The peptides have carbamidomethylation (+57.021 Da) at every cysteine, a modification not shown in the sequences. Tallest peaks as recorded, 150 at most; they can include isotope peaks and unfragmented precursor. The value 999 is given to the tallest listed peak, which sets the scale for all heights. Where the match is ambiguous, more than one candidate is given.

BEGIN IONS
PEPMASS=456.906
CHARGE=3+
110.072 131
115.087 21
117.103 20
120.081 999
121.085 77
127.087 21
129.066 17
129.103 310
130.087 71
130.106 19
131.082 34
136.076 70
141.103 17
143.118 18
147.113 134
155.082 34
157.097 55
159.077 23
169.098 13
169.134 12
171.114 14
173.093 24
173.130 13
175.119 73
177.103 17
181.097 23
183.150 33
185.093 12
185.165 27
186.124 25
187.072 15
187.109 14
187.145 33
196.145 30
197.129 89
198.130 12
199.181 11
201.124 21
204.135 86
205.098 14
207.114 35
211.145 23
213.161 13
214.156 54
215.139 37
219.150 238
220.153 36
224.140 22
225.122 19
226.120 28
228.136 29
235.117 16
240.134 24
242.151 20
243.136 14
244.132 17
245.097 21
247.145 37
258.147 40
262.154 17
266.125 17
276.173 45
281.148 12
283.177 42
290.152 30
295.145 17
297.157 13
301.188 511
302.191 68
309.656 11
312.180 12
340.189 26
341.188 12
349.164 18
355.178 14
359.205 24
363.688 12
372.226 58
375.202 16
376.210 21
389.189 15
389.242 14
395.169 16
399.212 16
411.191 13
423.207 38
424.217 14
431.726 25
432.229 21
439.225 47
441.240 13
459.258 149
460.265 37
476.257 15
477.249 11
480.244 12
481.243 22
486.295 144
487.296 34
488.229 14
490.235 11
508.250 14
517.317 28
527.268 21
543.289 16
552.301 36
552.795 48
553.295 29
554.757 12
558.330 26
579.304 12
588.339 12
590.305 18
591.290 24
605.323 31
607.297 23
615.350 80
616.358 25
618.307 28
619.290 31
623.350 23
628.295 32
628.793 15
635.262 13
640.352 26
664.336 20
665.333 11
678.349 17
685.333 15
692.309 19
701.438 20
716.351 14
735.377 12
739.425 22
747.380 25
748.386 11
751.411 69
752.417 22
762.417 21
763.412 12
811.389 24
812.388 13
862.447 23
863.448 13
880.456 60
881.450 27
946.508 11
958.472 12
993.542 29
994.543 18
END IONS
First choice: FKM[Oxidation]PSFGVSAPGK
Probability correct: 0.99
Elemental formula: C63H97N15O17S
Share of listed intensity explained: 53%
From protein: Protein AHNAK2 (AHNAK2, Q8IVF2)
Precursor neutral mass: 1367.696 Da
Assignments:
120.08,imm. F
121.09,imm. F isotope
127.09,int PG-CO
129.10,y1-H2O
130.09,y1-NH3
130.11,y1-H2O isotope
131.08,int SA-CO
141.10,int AP-CO
147.11,y1
155.08,int PG
157.10,int GV
159.08,int SA
169.10,int AP
177.10,int FG-CO
185.09,int PS
186.12,y2-H2O
187.11,y2-NH3
204.14,y2
205.10,int FG
226.12,int APG
240.13,int VSA-H2O
244.13,int GVS
245.10,int M[Oxidation]P
258.15,int VSA
276.17,b2
283.18,y3-H2O
295.15,b5-H2O++
301.19,y3
302.19,y3 isotope
372.23,y4
423.21,b3
459.26,y5
460.27,y5 isotope
490.24,b9-H2O++
558.33,y6
607.30,b5
615.35,y7
616.36,y7 isotope
762.42,y8
811.39,b7
812.39,b7 isotope
946.51,y10

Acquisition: Derived from Homo sapiens. The sample: material: integrin adhesion complexes from keratinocytes; time: 72 h culture; extract: DTBP-crosslinked integrin adhesion complex isolation, in-gel trypsin digestion. The protease here was trypsin. Which instrument? Q Exactive HF.